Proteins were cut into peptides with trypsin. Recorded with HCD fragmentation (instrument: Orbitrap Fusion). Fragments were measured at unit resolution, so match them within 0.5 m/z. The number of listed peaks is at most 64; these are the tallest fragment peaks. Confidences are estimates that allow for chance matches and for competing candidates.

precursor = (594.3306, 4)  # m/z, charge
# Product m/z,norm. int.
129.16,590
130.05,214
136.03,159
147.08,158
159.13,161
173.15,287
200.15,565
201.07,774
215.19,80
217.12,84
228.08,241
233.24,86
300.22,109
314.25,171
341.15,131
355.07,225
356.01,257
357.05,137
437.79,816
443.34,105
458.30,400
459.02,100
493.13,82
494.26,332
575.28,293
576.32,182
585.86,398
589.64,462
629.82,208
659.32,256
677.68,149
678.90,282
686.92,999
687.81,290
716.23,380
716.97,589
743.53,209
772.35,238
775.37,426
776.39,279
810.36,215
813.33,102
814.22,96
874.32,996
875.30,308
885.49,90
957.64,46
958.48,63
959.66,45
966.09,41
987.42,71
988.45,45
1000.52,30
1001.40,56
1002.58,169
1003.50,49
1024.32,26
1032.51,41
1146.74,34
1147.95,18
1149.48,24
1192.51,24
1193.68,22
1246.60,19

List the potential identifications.
NLIYRDVKPENFLIGRQGNK
P(correct): 99%

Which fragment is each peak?
129.16  y1-H2O
136.03  Imm-Y
147.08  y1
200.15  a2
228.08  b2
300.22  y3-H2O
341.15  b3
437.79  b7 2+
443.34  y8 2+
458.30  y12 3+
629.82  y11-NH3 2+ or y11-H2O 2+
659.32  y6
686.92  y12 2+
743.53  b19 3+
772.35  y7
775.37  b6
776.39  b6 13C
874.32  b7
875.30  b7 13C
885.49  y8
1002.58  b8
1003.50  b8 13C
1032.51  y9
1146.74  y10